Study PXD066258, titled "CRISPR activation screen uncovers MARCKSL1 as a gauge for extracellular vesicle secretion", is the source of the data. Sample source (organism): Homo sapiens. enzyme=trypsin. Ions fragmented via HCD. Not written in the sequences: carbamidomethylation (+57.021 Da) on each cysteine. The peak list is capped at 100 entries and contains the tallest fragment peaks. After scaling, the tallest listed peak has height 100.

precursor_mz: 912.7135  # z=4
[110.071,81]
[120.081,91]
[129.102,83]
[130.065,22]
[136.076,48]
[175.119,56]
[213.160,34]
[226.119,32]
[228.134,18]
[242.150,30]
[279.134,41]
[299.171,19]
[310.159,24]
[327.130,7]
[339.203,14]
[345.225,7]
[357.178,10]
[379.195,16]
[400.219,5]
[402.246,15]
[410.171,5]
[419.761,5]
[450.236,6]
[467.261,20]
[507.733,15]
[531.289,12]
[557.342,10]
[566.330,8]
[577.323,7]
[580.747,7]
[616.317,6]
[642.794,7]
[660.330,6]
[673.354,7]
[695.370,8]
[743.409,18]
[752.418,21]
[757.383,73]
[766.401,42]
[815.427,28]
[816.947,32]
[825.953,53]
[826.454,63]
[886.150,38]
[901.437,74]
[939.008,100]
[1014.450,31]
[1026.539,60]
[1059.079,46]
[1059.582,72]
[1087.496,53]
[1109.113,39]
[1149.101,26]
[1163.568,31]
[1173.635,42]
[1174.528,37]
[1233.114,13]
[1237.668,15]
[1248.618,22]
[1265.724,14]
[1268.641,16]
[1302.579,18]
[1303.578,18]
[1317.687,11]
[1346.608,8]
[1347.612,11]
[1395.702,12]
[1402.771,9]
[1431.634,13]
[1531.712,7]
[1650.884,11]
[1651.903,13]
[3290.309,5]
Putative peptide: RLSLSPALQDALHTFPQ[+0.9840]LQVEQSGEGSPEEGAVR (good, 85%); RLSLSPALQDALHTFPQLQ[+0.9840]VEQSGEGSPEEGAVR (speculative, 5%)
Chemical formula: C157H251N45O55; Calculated mass: 3646.8227 Da; Error: +0.6 ppm; Matched intensity: 59%; Backbone bonds with an ion: 20 of 33; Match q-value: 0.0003; Protein: Proline-rich protein 12 (PRR12, Q9ULL5); Protein positions: 1899-1932; Species: Homo sapiens; Residues whose order the peaks leave open: R1-S5, P6-L8, Q9-A11, P16-Q17, L18-Q19, G24-E25, G26-S27, A32-V33
Identified fragments (best match):
mz,ion
939.008,b17^2+
120.081,imm F
110.071,imm H
901.437,y9
757.383,y7
1059.582,b19^2+
826.454,b15^2+ isotope
175.119,y1
1087.496,y11
825.953,b15^2+
1173.635,b21^2+
1109.113,b20^2+
1174.528,y12
816.947,b15-H2O^2+
242.150,internal-LQ
1248.618,y23^2+
752.418,b14^2+
228.134,internal-QV
1303.578,y13 isotope
1302.579,y13
743.409,b14-H2O^2+
379.195,y7^2+
1237.668,b22^2+
402.246,y4
1265.724,b12
1431.634,y14
531.289,y5
1650.884,b15
557.342,b5
357.178,internal-LQD
1402.771,b13
642.794,y13-H2O^2+
345.225,y3
660.330,y6
419.761,b8^2+